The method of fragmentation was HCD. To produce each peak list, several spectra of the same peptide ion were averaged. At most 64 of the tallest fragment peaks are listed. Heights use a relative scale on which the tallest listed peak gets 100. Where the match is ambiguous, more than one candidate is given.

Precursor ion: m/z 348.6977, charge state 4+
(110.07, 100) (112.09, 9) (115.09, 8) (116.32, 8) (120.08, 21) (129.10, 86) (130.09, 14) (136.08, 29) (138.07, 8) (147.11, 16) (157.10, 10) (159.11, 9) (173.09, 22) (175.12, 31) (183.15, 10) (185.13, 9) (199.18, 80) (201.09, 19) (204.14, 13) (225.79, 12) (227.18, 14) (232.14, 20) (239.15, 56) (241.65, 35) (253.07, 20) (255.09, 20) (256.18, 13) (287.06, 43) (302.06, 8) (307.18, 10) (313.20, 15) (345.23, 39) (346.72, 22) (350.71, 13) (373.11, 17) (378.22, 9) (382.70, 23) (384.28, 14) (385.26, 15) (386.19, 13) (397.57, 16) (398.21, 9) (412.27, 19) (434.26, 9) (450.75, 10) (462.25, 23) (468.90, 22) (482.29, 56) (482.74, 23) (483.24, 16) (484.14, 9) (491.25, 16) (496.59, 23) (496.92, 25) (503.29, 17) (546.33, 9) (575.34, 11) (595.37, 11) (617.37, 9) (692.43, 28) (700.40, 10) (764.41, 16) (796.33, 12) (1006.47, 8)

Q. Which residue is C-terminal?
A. The residue is arginine (R).

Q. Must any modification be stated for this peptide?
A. Modified: yes (carbamidomethylation on C5).

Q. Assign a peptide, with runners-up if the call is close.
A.
1) VRGVC(cam)QPLHLGR [secure]

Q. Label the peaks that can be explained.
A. 110.07 imm. H, 112.09 imm. R-NH3, 120.08 b2-NH3++, 175.12 y1, 232.14 y2, 239.15 b2-NH3, 241.65 y4++, 256.18 b2, 313.20 b3, 345.23 y3, 346.72 y6++, 384.28 a4, 412.27 b4, 482.29 y4, 595.37 y5, 692.43 y6

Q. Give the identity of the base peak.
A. The peak at m/z 110.07 is assigned to imm. H, which represents the immonium ion of histidine.